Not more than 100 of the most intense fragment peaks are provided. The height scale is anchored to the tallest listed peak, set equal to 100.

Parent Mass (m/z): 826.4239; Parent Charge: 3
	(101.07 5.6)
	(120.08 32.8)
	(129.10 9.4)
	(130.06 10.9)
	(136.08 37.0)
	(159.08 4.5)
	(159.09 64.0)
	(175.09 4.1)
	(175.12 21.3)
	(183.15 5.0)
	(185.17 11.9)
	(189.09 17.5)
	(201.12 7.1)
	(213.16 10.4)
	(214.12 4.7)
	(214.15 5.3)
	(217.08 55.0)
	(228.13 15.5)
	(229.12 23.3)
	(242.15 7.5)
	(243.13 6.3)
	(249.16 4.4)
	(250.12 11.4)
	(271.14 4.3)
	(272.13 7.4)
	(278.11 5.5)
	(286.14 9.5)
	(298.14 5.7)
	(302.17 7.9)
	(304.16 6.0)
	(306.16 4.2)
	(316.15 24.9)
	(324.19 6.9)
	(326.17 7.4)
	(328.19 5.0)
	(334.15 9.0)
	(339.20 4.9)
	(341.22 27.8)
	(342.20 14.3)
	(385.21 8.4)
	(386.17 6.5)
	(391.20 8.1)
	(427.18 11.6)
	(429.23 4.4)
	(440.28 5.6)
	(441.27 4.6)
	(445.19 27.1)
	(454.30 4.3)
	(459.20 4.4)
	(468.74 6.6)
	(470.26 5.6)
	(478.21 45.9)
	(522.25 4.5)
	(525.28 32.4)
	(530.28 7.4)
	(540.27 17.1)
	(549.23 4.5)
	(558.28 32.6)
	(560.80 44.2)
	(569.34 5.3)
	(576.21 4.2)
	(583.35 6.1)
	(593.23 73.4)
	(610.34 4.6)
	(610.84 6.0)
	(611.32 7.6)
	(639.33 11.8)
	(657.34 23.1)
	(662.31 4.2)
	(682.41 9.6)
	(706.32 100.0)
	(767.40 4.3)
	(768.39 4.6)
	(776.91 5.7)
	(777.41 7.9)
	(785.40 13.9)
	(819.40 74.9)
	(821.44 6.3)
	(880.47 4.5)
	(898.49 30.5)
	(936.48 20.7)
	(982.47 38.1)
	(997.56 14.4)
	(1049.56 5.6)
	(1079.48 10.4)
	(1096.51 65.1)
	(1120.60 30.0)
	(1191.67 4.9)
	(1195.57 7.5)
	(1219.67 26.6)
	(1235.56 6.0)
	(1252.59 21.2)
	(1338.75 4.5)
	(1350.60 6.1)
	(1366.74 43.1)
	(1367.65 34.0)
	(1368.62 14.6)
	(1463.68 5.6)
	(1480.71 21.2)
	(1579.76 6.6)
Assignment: SEVELVQLVIDGVNYLIDC(+71.04)ER
Probability: 90%
Elemental formula: C108H177N27O37S
Calculated monoisotopic mass: 2476.2519 Da
Precursor error: -0.8 ppm
Backbone bonds with an ion: 18 of 20
From protein: Creatine kinase U-type, mitochondrial (Ckmt1, P30275)
Protein positions: 379-399
Identified fragments: 175.12 [y1], 304.16 [y2], 478.21 [y3], 593.23 [y4], 706.32 [y5], 819.40 [y6], 982.47 [y7], 1096.51 [y8], 1195.57 [y9], 1252.59 [y10], 1480.71 [y12], 1579.76 [y13], 217.08 [b2], 316.15 [b3], 445.19 [b4], 558.28 [b5], 657.34 [b6], 785.40 [b7], 898.49 [b8], 997.56 [b9], 576.21 [y4-NH3], 1079.48 [y8-NH3], 1350.60 [y11-NH3], 1463.68 [y12-NH3], 298.14 [b3-H2O], 427.18 [b4-H2O], 540.27 [b5-H2O], 639.33 [b6-H2O], 880.47 [b8-H2O], 189.09 [a2], 530.28 [a5], 185.17 [internal LV-CO], 201.12 [internal EV-CO], 213.16 [internal LV], 214.12 [internal VN], 214.15 [internal QL-CO], 228.13 [internal VQ], 229.12 [internal EV], 242.15 [internal QL], 243.13 [internal EL], 250.12 [internal NY-CO], 271.14 [internal GVN], 272.13 [internal DGV], 278.11 [internal NY], 286.14 [internal IDG], 324.19 [internal VEL-H2O], 328.19 [internal VID], 341.22 [internal LVQ], 342.20 [internal VEL], 385.21 [internal VIDG], 386.17 [internal DGVN], 391.20 [internal NYL], 440.28 [internal VQLV], 441.27 [internal VELV], 454.30 [internal LVQL], 470.26 [internal ELVQ], 101.07 [immonium Q], 136.08 [immonium Y]

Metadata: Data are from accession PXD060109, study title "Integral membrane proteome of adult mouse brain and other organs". The sample was obtained from Mus musculus. Sample details: genotype: wild type; material: intestine; extract: integral membrane fraction (carbonate-extracted); time: adult. Digest: trypsin.